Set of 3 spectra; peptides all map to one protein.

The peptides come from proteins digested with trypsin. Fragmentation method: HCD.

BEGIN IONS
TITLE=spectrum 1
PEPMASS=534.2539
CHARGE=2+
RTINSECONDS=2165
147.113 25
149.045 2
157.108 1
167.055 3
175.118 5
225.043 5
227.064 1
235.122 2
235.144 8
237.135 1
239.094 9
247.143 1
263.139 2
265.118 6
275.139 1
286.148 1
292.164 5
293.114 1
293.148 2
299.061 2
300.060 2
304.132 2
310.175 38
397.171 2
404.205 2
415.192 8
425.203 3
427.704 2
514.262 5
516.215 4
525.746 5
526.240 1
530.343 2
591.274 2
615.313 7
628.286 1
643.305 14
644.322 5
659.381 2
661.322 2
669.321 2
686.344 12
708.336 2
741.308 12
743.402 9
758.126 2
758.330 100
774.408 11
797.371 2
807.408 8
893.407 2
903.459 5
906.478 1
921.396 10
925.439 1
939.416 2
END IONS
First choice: REEVEDYK (confident)
Annotated peaks: 147.11 (y(1)) | 286.15 (b(2)) | 292.16 (y(2)-18) | 293.15 (y(2)-17) | 310.18 (y(2)) | 415.19 (b(3)) | 425.20 (y(3)) | 514.26 (b(4)) | 525.75 (p-17^2) | 615.31 (a(5)) | 643.31 (b(5)) | 741.31 (b(6)-17) | 758.33 (b(6)) | 921.40 (b(7))

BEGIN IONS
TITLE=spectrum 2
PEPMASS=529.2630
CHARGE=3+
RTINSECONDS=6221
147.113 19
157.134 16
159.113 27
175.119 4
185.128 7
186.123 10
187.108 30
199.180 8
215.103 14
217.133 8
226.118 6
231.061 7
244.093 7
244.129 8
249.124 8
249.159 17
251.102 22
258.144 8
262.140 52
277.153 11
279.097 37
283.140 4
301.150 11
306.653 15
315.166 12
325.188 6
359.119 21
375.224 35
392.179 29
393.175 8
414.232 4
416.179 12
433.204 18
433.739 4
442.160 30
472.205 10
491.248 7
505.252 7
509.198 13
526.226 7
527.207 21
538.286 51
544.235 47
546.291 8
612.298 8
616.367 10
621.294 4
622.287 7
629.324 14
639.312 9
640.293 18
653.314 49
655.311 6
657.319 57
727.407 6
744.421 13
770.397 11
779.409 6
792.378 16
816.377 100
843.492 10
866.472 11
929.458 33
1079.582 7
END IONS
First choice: GKDDQILYDYLDK (confident)
Annotated peaks: 147.11 (y(1)) | 186.12 (b(2)) | 231.06 (int(DD)) | 244.09 (int(DQ)) | 244.13 (y(2)-18) | 249.16 (int(LY-28)) | 251.10 (int(YD-28)) | 262.14 (y(2)) | 277.15 (int(LY)) | 279.10 (int(YD)) | 283.14 (b(3)-18) | 301.15 (b(3)) | 359.12 (int(DDQ)) | 375.22 (y(3)) | 392.18 (int(LYD)) | 416.18 (b(4)) | 442.16 (int(YDY)) | 472.21 (int(DDQI)) | 526.23 (b(5)-18) | 527.21 (b(5)-17) | 538.29 (y(4)) | 544.24 (b(5)) | 629.32 (a(6)) | 639.31 (b(6)-18) | 640.29 (b(6)-17) | 653.31 (y(5)) | 657.32 (b(6)) | 770.40 (b(7)) | 816.38 (y(6)) | 929.46 (y(7))

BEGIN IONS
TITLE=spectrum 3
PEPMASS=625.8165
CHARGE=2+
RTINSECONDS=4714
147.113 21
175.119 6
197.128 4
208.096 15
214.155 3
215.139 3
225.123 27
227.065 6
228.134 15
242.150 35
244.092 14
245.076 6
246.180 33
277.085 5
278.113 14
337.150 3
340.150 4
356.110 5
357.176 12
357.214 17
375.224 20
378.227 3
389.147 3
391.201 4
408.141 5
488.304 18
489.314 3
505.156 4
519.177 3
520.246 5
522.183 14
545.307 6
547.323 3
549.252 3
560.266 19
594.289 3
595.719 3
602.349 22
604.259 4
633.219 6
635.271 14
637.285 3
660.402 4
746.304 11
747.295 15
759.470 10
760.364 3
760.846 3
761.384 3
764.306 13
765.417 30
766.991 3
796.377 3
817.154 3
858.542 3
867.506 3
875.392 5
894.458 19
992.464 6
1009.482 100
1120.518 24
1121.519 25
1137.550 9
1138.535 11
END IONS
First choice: LQDEYNLEVK (confident)
Annotated peaks: 147.11 (y(1)) | 214.16 (a(2)) | 225.12 (b(2)-17) | 227.07 (int(DE-18)) | 228.13 (int(NL)) | 242.15 (b(2)) | 244.09 (int(QD)) | 245.08 (int(DE)) | 246.18 (y(2)) | 278.11 (int(YN)) | 340.15 (b(3)-17) | 357.18 (b(3)) | 357.21 (y(3)-18) | 375.22 (y(3)) | 408.14 (int(DEY)) | 488.30 (y(4)) | 522.18 (int(DEYN)) | 560.27 (y(9)-18^2) | 602.35 (y(5)) | 746.30 (b(6)-17) | 765.42 (y(6)) | 894.46 (y(7)) | 992.46 (y(8)-17) | 1009.48 (y(8)) | 1120.52 (y(9)-17) | 1121.52 (y(9)-17 M+1) | 1137.55 (y(9))
Probably mixed in: M(ox)ENVVIVSSVR, charge 2, m/z 624.83; its peaks: 175.12 (y(1)) | 277.09 (b(2)) | 547.32 (y(5)) | 660.40 (y(6)) | 759.47 (y(7)) | 858.54 (y(8))

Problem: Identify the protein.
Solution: Peptide chain release factor 3 (prfC, A0A150WDZ9, Bdellovibrio bacteriovorus).

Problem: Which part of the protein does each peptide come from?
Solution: REEVEDYK (198-205), GKDDQILYDYLDK (212-224), LQDEYNLEVK (459-468).

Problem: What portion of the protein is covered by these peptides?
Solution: Coverage: 31 of 535 residues, 6%.